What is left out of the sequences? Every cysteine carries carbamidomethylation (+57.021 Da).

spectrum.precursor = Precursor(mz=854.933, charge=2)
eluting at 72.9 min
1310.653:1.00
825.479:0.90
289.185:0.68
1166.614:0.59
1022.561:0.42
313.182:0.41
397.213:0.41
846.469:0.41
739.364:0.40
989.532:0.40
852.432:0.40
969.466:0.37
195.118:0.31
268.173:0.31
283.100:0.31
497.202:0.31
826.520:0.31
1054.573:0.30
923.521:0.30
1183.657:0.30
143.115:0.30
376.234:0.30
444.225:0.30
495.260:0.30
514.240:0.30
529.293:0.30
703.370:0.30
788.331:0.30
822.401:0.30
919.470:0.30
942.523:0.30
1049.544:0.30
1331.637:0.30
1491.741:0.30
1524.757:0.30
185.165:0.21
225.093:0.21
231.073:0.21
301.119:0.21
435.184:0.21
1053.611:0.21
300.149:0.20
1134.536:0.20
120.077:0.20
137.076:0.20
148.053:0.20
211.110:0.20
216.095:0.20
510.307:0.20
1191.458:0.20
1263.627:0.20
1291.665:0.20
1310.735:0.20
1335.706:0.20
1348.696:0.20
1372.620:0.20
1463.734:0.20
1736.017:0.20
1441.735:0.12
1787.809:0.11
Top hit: ALDVGSGSGILSVCFAR (99%)
PTMs: only the fixed ones | Monoisotopic mass: 1707.8614 Da | Share of listed intensity explained: 19% | Bond coverage: 8 of 16 | Order taken from the database: A1-L2, G5-S6, G7-S8, G9-I10, S12-F15, A16-R17
Explained peaks: 300.15 -> b3+ | 739.36 -> y6+ | 852.43 -> y7+ | 1022.56 -> y9+ | 1166.61 -> y11+ | 1310.65 -> y13+ | 1463.73 -> b15+ | 1524.76 -> y15+

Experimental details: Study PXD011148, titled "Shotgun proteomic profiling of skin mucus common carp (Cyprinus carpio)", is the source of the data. The sample material stems from Cyprinus carpio. Sample conditions: material: skin mucus; treatment: Ichthyophthirius multifiliis exposure by cohabitation; time: 1 day post-exposure; group: exposed 1 day. The proteins underwent trypsin digestion. Source instrument: TripleTOF 5600.